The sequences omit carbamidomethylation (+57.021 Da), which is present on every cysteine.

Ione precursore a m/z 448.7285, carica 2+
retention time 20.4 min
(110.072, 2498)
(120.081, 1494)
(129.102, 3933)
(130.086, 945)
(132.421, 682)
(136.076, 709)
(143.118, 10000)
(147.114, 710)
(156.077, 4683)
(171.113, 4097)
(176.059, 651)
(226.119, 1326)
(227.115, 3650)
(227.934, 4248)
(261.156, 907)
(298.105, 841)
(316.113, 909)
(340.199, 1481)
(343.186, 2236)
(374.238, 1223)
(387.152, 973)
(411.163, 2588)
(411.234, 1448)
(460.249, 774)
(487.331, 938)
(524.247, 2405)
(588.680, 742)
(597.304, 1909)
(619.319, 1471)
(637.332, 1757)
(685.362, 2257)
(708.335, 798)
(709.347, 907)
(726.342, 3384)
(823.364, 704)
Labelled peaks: 110.07 is imm H | 143.12 is a2 | 156.08 is y1 | 171.11 is b2 | 227.12 is y2 | 298.11 is internal EDA-H2O | 316.11 is internal EDA | 340.20 is y3 | 387.15 is internal EDAA | 411.23 is y4 | 597.30 is y6 | 708.34 is y7-H2O | 726.34 is y7
Proposed peptide: AVEDAALAH
Confidence in the match: secure
Explained intensity: 52%; Backbone bonds with an ion: 6 of 8; Source protein: MAP kinase-activated protein kinase 2 (Mapkapk2, P49138); Order not shown by the fragments: A1-V2, D4-A5

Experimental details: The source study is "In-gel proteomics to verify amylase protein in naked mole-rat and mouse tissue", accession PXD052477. Species in the dataset: Mus musculus and Heterocephalus glaber. The sample: extract: in-gel tryptic digest. The proteins had been digested by trypsin. How were the spectra acquired? On Orbitrap Exploris 480, using HCD.